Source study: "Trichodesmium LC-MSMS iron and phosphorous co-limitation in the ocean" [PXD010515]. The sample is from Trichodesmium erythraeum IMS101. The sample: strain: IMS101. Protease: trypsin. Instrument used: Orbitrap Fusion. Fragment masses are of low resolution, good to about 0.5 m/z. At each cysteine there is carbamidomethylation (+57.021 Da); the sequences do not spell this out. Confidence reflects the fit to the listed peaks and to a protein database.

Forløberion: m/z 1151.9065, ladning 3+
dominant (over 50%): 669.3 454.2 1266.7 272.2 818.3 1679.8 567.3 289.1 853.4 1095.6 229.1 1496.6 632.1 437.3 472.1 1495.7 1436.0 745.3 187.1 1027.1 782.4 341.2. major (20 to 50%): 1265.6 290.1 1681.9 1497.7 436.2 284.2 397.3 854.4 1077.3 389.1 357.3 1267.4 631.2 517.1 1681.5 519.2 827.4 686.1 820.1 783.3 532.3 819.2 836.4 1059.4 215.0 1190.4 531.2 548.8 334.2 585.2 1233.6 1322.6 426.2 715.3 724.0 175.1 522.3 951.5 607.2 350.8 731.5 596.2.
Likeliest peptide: TLGISLPMCQDADSTAIAITEGIELALHQDNR (0.90)
Formula: C145H241N41O52S2
Calculated mass: 3452.6916 Da
Mass error: +1.8 ppm
Intensity explained: 38%
Cleavages seen: 14 of 31
Species: Trichodesmium erythraeum
Order taken from the database: T1-L2, I4-S5, P7-I17, A18-I19, T20-E21, G22-I23, E24-L25, Q29-D30
Labelled peaks:
669.3,y5
272.2,b3
1679.8,y15
567.3,b6-H2O
289.1,y2
853.4,y7
1095.6,y9
1496.6,y13 M+1
472.1,b5
1495.7,y13
187.1,a2
782.4,y6
1265.6,y11
854.4,y7 M+1
532.3,y4
215.0,b2
585.2,b6
175.1,y1
951.5,y26-NH3^3 or y26-H2O^3